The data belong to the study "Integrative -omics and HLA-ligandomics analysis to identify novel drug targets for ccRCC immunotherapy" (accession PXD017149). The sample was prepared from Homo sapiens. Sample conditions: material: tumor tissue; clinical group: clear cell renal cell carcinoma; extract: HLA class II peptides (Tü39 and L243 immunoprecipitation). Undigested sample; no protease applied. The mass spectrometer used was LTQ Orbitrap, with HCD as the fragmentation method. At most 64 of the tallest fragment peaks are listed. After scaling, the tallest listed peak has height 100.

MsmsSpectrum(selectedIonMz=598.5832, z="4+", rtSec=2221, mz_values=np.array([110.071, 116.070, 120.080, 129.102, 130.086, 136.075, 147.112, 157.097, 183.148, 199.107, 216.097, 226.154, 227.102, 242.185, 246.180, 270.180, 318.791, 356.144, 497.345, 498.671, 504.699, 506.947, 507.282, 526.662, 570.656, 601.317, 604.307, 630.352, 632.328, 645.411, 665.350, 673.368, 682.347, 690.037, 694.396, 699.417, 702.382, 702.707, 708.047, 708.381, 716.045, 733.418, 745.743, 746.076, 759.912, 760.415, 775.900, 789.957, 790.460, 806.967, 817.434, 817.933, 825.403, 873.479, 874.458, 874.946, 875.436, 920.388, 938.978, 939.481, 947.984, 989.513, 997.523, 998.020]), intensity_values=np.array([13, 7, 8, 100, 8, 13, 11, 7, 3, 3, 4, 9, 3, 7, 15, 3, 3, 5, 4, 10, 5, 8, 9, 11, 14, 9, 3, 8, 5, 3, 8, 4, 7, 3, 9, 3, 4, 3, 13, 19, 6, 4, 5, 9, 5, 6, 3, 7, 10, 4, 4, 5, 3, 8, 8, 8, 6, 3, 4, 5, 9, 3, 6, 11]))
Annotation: [(120.080, "Imm-F"), (129.102, "a2"), (130.086, "y1-NH3"), (147.112, "y1"), (157.097, "b2"), (199.107, "TP internal"), (227.102, "PE internal"), (242.185, "a3"), (246.180, "y2"), (270.180, "b3"), (356.144, "PEE internal"), (497.345, "b5"), (506.947, "y13³⁺"), (507.282, "y13³⁺ isotope"), (601.317, "y5"), (630.352, "y11²⁺"), (632.328, "y16³⁺"), (665.350, "y17³⁺"), (694.396, "b12²⁺"), (708.047, "y18³⁺"), (708.381, "y18³⁺ isotope"), (716.045, "b19³⁺"), (745.743, "y19³⁺"), (746.076, "y19³⁺ isotope"), (759.912, "y13²⁺"), (760.415, "y13²⁺ isotope"), (817.434, "y14²⁺"), (817.933, "y14²⁺ isotope"), (873.479, "b8"), (874.458, "y15²⁺"), (938.978, "y16-H2O²⁺"), (939.481, "y16-NH3²⁺"), (947.984, "y16²⁺"), (997.523, "y17²⁺"), (998.020, "y17²⁺ isotope")]
Proposed peptide: GVIKVFNDMKVRKSSTPEEVK
ID confidence: firm
Mods: none; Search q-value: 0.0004; Source protein: Cofilin-1 (CFL1, P23528); Residues: 10-30; Neutral mass: 2390.304 Da; Stretches of unproven order: G1-V2, M9-K10, V11-R12, K13-T16, P17-E19